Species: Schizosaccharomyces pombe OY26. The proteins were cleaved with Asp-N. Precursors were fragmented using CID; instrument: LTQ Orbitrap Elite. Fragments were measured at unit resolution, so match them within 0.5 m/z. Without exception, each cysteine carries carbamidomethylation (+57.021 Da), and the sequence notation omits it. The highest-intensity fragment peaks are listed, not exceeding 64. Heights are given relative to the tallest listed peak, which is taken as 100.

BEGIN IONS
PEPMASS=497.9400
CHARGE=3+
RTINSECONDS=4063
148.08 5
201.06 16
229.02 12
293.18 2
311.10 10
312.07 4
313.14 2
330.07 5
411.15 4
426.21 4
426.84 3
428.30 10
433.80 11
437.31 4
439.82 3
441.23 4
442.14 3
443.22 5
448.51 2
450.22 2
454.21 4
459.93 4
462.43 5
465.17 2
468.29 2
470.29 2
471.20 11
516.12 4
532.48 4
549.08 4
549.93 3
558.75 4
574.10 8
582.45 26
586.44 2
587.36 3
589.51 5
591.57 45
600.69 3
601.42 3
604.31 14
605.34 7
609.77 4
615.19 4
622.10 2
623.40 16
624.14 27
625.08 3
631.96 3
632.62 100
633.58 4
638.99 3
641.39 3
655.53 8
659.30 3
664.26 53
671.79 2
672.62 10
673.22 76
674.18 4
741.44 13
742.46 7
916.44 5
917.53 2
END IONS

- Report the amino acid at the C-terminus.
  E = glutamate.

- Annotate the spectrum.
  148.08 (y1 +E), 311.10 (y2 +Y), 623.40 (y5 +PTN), 468.29 (y8(2+) +LAK), 532.48 (y9(2+) +K), 632.62 (y11(2+) +TV), 229.02 (b2 +DL), 330.07 (b3 +T), 741.44 (b7), 591.57 (b11(2+)), 673.22 (b12(2+) +Y), 201.06 (a2), 664.26 (b12-H2O(2+) or b12-NH3(2+)), 742.46 (b7 13C)

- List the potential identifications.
  DLTVKLAKPTNYE [99%]